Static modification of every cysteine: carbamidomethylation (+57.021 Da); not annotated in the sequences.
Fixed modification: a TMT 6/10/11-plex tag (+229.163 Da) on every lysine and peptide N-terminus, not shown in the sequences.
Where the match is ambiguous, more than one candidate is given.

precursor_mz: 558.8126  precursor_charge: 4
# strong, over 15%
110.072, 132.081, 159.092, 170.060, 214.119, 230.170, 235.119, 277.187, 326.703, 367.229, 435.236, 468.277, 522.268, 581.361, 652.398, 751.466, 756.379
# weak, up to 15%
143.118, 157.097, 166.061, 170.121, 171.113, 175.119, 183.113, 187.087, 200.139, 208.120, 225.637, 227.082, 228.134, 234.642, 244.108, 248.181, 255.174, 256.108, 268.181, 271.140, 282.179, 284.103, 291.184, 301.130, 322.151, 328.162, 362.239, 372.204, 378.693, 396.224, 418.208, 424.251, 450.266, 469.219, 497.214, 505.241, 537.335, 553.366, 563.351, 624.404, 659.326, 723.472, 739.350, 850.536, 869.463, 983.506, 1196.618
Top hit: HTIAVVWGGVNIPHSPYR
Certainty: 0.99
Mods: only the fixed ones
Monoisotopic mass: 2231.2166 Da
Matched intensity: 81%
Backbone bonds with an ion: 14 of 17
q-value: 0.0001
Source protein: Filamin-B (FLNB, O75369)
Protein's organism: Homo sapiens
Precursor neutral mass: 2231.221 Da
Identified fragments: 175.119 is y1, 435.236 is y3, 522.268 is y4, 659.326 is y5, 756.379 is y6, 378.693 is y6 2+, 869.463 is y7, 983.506 is y8, 1196.618 is y11, 367.229 is b1, 468.277 is b2, 234.642 is b2 2+, 581.361 is b3, 291.184 is b3 2+, 652.398 is b4, 326.703 is b4 2+, 751.466 is b5, 850.536 is b6, 418.208 is y3-NH3, 505.241 is y4-NH3, 739.350 is y6-NH3, 450.266 is b2-H2O, 225.637 is b2-H2O 2+, 563.351 is b3-H2O, 282.179 is b3-H2O 2+, 553.366 is a3, 624.404 is a4, 723.472 is a5, 143.118 is AV-CO internal, 157.097 is GV internal, 171.113 is AV internal, 200.139 is NI-CO internal, 214.119 is VN internal, 228.134 is NI internal, 235.119 is PH internal, 244.108 is WG internal, 271.140 is GVN internal, 301.130 is WGG internal, 322.151 is PHS internal, 328.162 is GGVN internal, 110.072 is imm H, 159.092 is imm W, 230.170 is cleaved tag

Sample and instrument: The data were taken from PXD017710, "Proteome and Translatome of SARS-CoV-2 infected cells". Biological source: Homo sapiens. Recorded for this sample: run type: fraction series; material: cells; fraction: 8. Digestion was done with trypsin. The mass spectrometer used was Q Exactive HF, with HCD as the fragmentation method.